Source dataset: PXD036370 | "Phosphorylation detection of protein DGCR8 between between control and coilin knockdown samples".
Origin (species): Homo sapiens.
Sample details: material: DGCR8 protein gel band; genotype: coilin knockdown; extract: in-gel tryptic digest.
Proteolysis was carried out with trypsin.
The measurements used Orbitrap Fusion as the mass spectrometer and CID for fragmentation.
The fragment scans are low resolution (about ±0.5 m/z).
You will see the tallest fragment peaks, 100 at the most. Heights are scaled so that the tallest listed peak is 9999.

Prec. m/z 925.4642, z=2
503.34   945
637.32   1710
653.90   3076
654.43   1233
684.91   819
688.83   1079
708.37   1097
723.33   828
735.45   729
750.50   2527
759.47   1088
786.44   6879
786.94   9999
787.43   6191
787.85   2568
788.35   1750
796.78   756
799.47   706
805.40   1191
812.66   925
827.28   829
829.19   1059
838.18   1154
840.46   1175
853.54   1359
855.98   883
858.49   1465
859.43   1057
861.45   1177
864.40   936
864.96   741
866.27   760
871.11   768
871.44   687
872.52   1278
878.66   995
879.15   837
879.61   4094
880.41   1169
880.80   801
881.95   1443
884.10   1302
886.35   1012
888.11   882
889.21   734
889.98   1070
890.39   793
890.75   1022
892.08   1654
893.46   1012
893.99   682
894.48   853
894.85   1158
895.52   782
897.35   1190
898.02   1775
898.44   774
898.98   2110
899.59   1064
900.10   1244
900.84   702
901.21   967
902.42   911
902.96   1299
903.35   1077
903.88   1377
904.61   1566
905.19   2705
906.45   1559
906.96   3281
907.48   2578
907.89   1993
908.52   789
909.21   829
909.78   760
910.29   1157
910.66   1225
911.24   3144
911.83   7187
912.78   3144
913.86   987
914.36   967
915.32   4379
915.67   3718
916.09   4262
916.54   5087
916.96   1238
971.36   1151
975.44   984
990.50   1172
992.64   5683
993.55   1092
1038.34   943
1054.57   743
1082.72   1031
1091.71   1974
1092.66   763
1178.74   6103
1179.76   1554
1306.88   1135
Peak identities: 637.32 y5, 653.90 y11^2+, 735.45 b13^2+, 750.50 y6, 759.47 b7, 840.46 b8-H2O, 858.49 b8, 879.61 y7, 916.54 parent-H2O^2+, 992.64 y8, 993.55 y8 iso1, 1091.71 y9, 1092.66 y9 iso1, 1178.74 y10, 1179.76 y10 iso1, 1306.88 y11
Ranked matches:
1. [Gln->pyro-Glu]-QETSDKSVIELQQYAK - 99%
Modified residues: cyclisation to pyroglutamate on the N-terminus
Explained intensity: 22%
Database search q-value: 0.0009
From protein: Microprocessor complex subunit DGCR8 (DGCR8, Q8WYQ5)
Measured neutral mass: 1848.914 Da